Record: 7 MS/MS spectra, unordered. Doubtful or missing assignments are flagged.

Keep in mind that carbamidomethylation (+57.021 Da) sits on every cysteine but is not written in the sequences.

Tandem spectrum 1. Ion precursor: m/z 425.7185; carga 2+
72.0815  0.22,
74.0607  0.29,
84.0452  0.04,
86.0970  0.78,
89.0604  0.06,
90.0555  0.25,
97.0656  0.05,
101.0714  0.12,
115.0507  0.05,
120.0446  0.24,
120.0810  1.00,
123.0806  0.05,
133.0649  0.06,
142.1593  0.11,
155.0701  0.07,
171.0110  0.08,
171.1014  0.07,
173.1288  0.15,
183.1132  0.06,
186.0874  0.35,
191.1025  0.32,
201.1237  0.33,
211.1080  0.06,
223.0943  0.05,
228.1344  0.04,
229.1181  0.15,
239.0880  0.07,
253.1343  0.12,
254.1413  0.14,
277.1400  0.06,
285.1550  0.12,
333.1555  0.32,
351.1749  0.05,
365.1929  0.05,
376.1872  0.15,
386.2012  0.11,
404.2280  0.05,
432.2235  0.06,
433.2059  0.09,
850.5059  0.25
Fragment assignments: 120.08 = imm. F; 86.10 = imm. L/I; 186.09 = internal GQ; 201.12 = a2; 333.16 = internal FGQ; 191.10 = y2; 74.06 = imm. T; 90.06 = y1; 72.08 = imm. V; 229.12 = b2; 376.19 = b3; 285.16 = internal GQV; 101.07 = imm. Q; 386.20 = internal GQVT; 433.21 = b4; 211.11 = b2-H2O; 432.22 = internal FGQV; 84.05 = imm. Q-NH3; 228.13 = internal QV
Assignment: (+27.99)-SLFGQVTA - 0.80; S(+27.99)LFGQVTA - 0.05
Observed mass: 849.422 Da

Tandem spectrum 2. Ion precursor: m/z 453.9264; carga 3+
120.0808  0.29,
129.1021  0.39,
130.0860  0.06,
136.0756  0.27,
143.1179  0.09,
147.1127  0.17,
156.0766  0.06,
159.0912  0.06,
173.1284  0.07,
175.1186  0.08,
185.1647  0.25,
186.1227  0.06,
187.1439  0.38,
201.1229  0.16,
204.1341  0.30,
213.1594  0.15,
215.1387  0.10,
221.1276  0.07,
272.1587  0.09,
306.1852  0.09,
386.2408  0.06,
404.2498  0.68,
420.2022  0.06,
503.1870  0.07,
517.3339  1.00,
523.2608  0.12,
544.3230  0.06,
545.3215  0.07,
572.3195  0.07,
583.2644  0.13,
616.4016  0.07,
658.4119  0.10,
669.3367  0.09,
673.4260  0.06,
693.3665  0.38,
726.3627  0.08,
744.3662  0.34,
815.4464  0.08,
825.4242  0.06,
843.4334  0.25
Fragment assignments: 517.33 = y5; 404.25 = y4; 129.10 = y1-H2O; 744.37 = b7; 204.13 = y2; 185.16 = internal VL-CO; 843.43 = b8; 147.11 = y1; 201.12 = internal VT; 213.16 = internal VL; 669.34 = b6-H2O; 726.36 = b7-H2O; 616.40 = y6; 173.13 = internal VT-CO; 572.32 = b5; 130.09 = y1-NH3; 825.42 = b8-H2O; 186.12 = y2-H2O; 159.09 = imm. W; 673.43 = y7; 544.32 = a5; 386.24 = y4-H2O
Assignment: KIWGSN(+0.98)GVLVTGK - 0.98
Modified residues: deamidation on N6 | Calculated mass: 1358.7558 Da | Observed mass: 1358.757 Da

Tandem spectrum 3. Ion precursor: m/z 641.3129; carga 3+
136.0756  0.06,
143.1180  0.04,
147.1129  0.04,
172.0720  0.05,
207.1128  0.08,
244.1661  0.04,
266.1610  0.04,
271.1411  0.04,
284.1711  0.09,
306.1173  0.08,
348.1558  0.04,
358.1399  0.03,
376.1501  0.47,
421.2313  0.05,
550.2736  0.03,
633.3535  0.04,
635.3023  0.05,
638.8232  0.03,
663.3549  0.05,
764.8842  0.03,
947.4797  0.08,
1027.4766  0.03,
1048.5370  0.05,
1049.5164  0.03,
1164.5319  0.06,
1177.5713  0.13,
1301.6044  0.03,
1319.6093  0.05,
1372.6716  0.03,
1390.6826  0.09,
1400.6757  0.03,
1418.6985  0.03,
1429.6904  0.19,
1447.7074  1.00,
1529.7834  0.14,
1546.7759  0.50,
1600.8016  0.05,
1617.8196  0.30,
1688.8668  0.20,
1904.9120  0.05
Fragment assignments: 1447.71 = y12; 1546.78 = y13; 376.15 = b3; 1617.82 = y14; 1429.69 = y12-H2O; 1177.57 = y9; 1390.68 = y11; 284.17 = y2; 947.48 = y7; 421.23 = y3; 172.07 = internal GN; 1600.80 = y14-NH3; 635.30 = precursor-H2O+++; 663.35 = y5; 1048.54 = y8; 266.16 = y2-H2O; 348.16 = a3; 271.14 = internal VGN; 147.11 = y1; 638.82 = y10++; 550.27 = y4; 1372.67 = b12; 764.88 = y13-H2O++; 358.14 = b3-H2O
Assignment: (+27.99)-EFAVGNVETHFIEHHK - 0.85
Modified residues: formylation on the N-terminus | Calculated mass: 1920.9119 Da | Observed mass: 1920.917 Da

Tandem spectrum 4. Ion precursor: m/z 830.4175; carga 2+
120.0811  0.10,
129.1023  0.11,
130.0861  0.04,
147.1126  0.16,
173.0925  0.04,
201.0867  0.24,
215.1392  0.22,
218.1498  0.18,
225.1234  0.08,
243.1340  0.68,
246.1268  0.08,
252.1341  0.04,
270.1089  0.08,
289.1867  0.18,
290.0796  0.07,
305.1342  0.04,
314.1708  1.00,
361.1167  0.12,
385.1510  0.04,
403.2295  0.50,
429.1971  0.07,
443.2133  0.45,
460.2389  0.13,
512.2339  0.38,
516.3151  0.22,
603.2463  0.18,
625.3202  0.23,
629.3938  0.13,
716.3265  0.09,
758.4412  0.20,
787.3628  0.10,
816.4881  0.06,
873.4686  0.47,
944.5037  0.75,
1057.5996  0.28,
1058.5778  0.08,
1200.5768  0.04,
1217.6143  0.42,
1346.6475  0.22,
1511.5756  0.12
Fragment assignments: 314.17 = b3; 944.50 = y9; 243.13 = b2; 403.23 = y4; 873.47 = y8; 443.21 = b4; 1217.61 = y11; 1057.60 = y10; 201.09 = internal AE; 516.32 = y5; 215.14 = a2; 1346.65 = y12; 758.44 = y7; 603.25 = b5; 218.15 = y2; 289.19 = y3; 147.11 = y1; 629.39 = y6; 361.12 = internal AEC; 129.10 = y1-H2O; 787.36 = b7; 716.33 = b6; 225.12 = b2-H2O; 429.20 = internal LADE; 290.08 = internal EC; 130.09 = y1-NH3; 173.09 = internal AE-CO
Assignment: (+27.99)-TIAECLADELINAAK - 0.85
Modified residues: formylation on the N-terminus | Calculated mass: 1658.8185 Da | Observed mass: 1658.820 Da

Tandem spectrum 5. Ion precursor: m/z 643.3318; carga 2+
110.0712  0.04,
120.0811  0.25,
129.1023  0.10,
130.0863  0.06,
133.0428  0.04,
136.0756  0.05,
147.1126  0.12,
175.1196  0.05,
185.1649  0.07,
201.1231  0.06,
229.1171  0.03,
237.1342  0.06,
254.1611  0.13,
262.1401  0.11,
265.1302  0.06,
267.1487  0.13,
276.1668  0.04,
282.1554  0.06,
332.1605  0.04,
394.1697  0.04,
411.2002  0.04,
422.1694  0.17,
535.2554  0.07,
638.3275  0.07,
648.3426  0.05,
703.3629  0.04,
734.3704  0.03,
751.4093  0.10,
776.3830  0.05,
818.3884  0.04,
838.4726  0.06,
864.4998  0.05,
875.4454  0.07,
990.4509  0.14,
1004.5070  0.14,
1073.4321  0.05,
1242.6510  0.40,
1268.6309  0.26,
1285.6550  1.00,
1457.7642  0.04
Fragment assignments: 1285.66 = precursor; 147.11 = y1; 262.14 = y2; 751.41 = b7; 129.10 = y1-H2O; 638.33 = b6; 535.26 = y4; 130.09 = y1-NH3; 648.34 = y5; 133.04 = imm. C(cam)
Assignment: ALNPNQICIDK - 0.85
Modified residues: only the fixed ones | Calculated mass: 1284.6496 Da | Observed mass: 1284.649 Da

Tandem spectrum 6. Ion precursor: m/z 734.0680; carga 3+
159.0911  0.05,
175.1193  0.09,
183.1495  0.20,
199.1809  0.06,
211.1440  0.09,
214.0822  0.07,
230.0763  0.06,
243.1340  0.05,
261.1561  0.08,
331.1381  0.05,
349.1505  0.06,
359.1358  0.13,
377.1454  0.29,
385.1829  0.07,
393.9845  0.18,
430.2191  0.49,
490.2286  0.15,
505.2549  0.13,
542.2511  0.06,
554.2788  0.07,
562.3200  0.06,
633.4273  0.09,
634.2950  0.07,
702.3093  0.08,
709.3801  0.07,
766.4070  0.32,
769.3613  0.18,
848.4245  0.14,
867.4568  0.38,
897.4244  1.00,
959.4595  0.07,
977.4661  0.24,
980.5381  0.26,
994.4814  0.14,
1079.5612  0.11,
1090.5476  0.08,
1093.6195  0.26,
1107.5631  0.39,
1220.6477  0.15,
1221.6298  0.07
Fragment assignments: 897.42 = b7; 1107.56 = b9; 867.46 = y8; 766.41 = y7; 1093.62 = y10; 980.54 = y9; 977.47 = b8-NH3; 183.15 = internal PI-CO; 769.36 = b6; 1220.65 = b10; 994.48 = b8; 1079.56 = a9; 211.14 = internal PI; 1090.55 = b9-NH3; 261.16 = y2; 385.18 = b6++; 709.38 = y6; 554.28 = b9++; 562.32 = y5
Assignment: CIQ(-17.03)RLDQPIILTGFSTLNK - 0.70
Observed mass: 2199.182 Da

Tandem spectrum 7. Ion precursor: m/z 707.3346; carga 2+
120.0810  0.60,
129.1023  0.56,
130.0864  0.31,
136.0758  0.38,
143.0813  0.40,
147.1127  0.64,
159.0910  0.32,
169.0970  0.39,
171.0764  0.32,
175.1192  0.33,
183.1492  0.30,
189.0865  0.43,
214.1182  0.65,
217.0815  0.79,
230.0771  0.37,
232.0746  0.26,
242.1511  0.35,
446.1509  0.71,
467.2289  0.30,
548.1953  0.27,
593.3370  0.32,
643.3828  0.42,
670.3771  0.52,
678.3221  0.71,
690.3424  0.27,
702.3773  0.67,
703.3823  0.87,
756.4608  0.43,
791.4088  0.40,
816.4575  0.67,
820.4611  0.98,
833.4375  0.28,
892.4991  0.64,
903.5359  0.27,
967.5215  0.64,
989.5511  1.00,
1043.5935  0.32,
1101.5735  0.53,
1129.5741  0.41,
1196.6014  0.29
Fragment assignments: 820.46 = y7; 217.08 = b2; 446.15 = b4; 147.11 = y1; 967.52 = y8; 120.08 = imm. F; 129.10 = y1-H2O; 756.46 = y7-CH4SO; 189.09 = a2; 593.34 = y5; 130.09 = y1-NH3; 1196.60 = y10; 690.34 = y6-NH3
Assignment: TDNDFINSM(+15.99)VIK at M+1 - 0.80
Observed mass: 1412.655 Da (M+1 peak)

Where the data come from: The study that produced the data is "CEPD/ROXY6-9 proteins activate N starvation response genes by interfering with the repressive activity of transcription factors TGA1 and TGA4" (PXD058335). Taxon: Arabidopsis thaliana. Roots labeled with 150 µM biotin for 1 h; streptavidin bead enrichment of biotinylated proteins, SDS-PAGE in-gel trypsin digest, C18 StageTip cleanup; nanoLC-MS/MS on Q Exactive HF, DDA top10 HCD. The proteins were cleaved with trypsin. Mass spectrometer used: Q Exactive HF. Processing: isotope clusters collapsed and converted to charge 1; other peaks left as measured.